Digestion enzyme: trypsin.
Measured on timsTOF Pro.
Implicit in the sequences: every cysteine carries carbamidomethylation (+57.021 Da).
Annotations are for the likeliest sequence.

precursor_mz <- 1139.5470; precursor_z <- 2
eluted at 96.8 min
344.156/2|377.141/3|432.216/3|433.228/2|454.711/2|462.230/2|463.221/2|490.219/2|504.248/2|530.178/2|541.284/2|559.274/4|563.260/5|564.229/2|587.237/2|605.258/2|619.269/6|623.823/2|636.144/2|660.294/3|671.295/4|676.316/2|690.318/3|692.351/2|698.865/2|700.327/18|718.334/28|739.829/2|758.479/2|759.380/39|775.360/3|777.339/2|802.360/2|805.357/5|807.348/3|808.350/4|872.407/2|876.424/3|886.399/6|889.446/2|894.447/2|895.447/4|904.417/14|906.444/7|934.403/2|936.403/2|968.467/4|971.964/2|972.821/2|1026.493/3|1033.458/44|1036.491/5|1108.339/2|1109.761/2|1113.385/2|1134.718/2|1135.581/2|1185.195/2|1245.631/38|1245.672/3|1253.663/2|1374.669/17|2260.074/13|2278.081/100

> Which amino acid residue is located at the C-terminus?
Arginine, R.

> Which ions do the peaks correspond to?
  377.141 int DFGG
  432.216 y3+
  563.260 y4+
  587.237 b6-H2O+
  605.258 b6+
  700.327 b7-H2O+
  718.334 b7+
  759.380 y6+
  876.424 a8+
  886.399 b8-H2O+
  894.447 y15++
  904.417 b8+
  906.444 y7+
  1033.458 b9+
  1245.631 y10+
  1374.669 y11+
  2278.081 precursor+

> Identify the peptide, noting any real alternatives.
EVDFGGLWEPIEFPVMEQR
How sure: near certain, 99%

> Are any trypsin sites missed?
It has none.

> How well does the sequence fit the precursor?
We calculate m/z 1139.5461, so the error is +0.8 ppm.